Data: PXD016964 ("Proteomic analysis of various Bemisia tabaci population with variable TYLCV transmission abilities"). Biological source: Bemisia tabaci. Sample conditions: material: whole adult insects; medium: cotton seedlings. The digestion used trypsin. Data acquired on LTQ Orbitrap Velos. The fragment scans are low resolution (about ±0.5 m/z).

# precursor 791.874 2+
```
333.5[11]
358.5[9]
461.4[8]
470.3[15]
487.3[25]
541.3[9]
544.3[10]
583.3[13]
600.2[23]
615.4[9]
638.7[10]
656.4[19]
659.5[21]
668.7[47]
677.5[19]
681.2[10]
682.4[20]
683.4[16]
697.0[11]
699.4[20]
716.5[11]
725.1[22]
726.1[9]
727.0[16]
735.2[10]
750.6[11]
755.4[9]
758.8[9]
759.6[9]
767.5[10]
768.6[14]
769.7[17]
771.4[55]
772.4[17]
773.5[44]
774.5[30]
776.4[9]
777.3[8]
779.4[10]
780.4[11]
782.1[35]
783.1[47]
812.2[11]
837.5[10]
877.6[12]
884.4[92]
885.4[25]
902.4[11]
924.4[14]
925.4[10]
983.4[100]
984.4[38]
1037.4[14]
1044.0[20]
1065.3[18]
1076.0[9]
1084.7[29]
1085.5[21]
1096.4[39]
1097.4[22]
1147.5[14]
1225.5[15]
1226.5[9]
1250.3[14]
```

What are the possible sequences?
NDQEIVIDDAHWK (prob. 90%)

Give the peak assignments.
983.4	y8
884.4	y7
771.4	y6
783.1	parent-18^2
1096.4	y9
984.4	y8 M+1
487.3	b4
885.4	y7 M+1
600.2	b5
1097.4	y9 M+1
682.4	b6-17
699.4	b6
677.5	y11^2
656.4	y5
772.4	y6 M+1
470.3	y3
1225.5	y10
583.3	b5-17
681.2	b6-18
541.3	y4
1226.5	y10 M+1

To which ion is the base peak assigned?
The peak at m/z 983.4 comes from y8, that is, the last 8 residues (VIDDAHWK), charge 1+.